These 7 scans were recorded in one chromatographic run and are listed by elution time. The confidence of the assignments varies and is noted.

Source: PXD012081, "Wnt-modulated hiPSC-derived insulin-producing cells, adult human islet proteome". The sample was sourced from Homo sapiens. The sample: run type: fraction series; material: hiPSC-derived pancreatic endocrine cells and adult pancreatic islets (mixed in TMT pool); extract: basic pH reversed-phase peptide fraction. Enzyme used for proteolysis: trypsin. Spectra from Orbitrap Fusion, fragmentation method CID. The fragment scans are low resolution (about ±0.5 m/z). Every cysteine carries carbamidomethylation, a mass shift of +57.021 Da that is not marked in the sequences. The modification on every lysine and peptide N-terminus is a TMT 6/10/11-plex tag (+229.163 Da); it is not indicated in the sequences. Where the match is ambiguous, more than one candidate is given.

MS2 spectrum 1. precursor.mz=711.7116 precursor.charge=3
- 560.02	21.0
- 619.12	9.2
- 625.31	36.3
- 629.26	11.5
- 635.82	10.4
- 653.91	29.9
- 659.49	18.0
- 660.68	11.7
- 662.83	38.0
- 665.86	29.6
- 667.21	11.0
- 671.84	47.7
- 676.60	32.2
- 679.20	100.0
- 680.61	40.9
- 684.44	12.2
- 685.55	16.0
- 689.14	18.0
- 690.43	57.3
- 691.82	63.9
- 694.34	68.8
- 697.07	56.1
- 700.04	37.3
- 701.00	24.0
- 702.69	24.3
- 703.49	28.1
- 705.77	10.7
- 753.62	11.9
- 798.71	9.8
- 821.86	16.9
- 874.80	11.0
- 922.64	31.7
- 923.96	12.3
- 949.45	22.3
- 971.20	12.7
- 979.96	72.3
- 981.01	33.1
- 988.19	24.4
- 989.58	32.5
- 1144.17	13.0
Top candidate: RLEEEEAAAEKEDR - fairly confident, 95%
Explained intensity: 27%
Annotation: y8^2 = 560.02, y10^2 = 689.14, y11^2 = 753.62, y13^2 = 874.80, b10^2 = 679.20, b12^2 = 922.64, b13^2 = 979.96, b13^3 = 653.91, b13-H2O^2 = 971.20, p-H2O^3 = 705.77

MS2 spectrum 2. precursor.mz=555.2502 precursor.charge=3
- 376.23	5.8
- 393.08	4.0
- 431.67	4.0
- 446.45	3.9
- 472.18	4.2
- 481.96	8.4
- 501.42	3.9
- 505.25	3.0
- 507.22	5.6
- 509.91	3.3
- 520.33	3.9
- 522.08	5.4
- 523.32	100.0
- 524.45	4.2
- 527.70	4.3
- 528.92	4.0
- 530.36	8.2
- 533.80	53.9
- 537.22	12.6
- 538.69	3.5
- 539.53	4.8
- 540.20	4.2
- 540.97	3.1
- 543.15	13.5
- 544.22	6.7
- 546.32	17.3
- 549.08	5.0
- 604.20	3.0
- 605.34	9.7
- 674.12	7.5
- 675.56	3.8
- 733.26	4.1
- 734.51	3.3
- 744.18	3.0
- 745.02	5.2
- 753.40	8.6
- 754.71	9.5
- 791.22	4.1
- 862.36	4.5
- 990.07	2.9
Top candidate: EMDWAQMACHR - confident, 99%
Explained intensity: 14%
Annotation: y4 = 543.15, y5 = 674.12, y8^2 = 530.36, b3 = 605.34, b4 = 791.22, b5 = 862.36, b5^2 = 431.67

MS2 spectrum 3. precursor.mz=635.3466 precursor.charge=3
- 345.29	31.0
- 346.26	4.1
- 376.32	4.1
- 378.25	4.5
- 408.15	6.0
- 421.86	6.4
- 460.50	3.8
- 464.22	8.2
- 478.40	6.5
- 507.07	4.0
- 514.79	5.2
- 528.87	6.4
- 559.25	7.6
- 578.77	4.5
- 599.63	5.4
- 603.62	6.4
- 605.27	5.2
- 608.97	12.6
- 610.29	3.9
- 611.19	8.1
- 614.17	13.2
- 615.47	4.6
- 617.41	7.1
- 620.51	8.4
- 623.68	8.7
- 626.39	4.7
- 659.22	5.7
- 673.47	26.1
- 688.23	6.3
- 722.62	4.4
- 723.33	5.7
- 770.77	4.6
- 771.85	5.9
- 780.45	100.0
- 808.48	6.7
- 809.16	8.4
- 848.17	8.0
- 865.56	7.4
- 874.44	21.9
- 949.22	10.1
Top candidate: RQIQSLTCEVDGLR - confident, 99%
Explained intensity: 55%
Annotation: y3 = 345.29, y5 = 559.25, y6 = 688.23, y7 = 848.17, y8 = 949.22, b7^2 = 528.87, b8^2 = 608.97, b9^2 = 673.47, b11^2 = 780.45, b12^2 = 809.16, b13^2 = 865.56, b3-NH3 = 610.29

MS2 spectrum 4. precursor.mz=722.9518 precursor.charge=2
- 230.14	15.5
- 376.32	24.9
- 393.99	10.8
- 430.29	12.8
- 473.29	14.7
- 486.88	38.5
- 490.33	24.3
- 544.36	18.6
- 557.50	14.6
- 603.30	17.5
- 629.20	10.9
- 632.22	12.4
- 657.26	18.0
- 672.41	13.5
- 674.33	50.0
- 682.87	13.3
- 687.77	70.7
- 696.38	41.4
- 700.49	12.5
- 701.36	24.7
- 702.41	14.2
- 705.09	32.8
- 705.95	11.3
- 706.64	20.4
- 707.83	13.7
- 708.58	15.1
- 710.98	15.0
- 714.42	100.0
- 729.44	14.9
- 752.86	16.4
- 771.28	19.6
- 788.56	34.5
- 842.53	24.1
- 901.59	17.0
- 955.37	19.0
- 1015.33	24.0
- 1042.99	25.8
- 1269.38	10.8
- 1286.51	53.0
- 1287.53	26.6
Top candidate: SLGAVNLQGK - leaning, 80%
Annotation: y1 = 376.32, y4 = 674.33, y5 = 788.56, y8 = 1015.33, b2 = 430.29, b3 = 486.88, b5 = 657.26, b6 = 771.28

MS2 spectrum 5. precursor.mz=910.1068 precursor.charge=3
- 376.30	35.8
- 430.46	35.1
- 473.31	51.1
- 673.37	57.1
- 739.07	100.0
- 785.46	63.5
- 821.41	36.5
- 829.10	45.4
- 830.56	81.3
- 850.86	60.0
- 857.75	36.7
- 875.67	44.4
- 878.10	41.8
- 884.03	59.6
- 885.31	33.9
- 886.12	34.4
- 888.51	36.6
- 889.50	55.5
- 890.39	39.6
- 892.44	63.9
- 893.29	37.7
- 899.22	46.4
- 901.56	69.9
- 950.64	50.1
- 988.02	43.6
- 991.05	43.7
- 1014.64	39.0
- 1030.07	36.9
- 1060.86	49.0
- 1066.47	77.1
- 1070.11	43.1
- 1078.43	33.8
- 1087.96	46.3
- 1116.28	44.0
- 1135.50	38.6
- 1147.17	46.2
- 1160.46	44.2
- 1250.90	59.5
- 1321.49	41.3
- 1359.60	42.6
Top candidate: RNEDDEVPVGVEMAENTDNPLR - fairly confident, 90%
Explained intensity: 14%
Annotation: y7 = 829.10, y10 = 1160.46, y15^2 = 821.41, b13^2 = 850.86, b14^2 = 886.12, b15^2 = 950.64

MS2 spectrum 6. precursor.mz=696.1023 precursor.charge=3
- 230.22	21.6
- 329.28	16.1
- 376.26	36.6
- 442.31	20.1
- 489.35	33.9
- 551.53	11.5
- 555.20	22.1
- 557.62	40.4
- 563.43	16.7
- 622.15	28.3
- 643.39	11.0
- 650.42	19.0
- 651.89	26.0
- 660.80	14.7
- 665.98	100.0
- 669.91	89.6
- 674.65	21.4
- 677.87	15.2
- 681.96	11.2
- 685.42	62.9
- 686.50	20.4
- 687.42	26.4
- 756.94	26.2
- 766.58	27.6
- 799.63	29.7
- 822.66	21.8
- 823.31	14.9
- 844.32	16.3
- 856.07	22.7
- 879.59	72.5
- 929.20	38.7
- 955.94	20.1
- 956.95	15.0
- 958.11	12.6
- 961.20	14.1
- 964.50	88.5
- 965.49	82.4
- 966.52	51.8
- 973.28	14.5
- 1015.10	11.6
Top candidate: VLICEEKAPVLK - confident, 99%
Explained intensity: 44%
Annotation: y1 = 376.26, y2 = 489.35, y4 = 685.42, y6^2 = 557.62, y7^2 = 622.15, y9^2 = 766.58, y10^2 = 823.31, y11^2 = 879.59, b1 = 329.28, b2 = 442.31, b5 = 844.32, b7^2 = 665.98, b10^2 = 799.63, b11^2 = 856.07, a4 = 687.42

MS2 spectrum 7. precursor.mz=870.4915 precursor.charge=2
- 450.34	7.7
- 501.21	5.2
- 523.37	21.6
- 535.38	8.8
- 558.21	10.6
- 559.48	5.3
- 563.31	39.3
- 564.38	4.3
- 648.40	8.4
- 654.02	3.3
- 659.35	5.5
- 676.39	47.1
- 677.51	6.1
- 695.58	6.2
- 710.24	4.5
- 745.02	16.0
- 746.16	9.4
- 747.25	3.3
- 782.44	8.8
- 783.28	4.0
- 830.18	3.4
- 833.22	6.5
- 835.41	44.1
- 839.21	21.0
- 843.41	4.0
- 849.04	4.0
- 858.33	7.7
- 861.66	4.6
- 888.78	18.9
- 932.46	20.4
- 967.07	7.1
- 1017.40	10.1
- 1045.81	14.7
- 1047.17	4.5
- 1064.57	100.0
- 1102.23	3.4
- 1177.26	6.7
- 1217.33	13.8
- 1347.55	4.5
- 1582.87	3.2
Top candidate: YGLIPGASNDFK - confident, 99%
Explained intensity: 55%
Annotation: y2 = 523.37, y5 = 839.21, y8 = 1064.57, b2 = 450.34, b3 = 563.31, b4 = 676.39, b10 = 1217.33, b4-NH3 = 659.35, a3 = 535.38, a4 = 648.40, p-H2O^2 = 861.66, b3 isotope = 564.38, b4 isotope = 677.51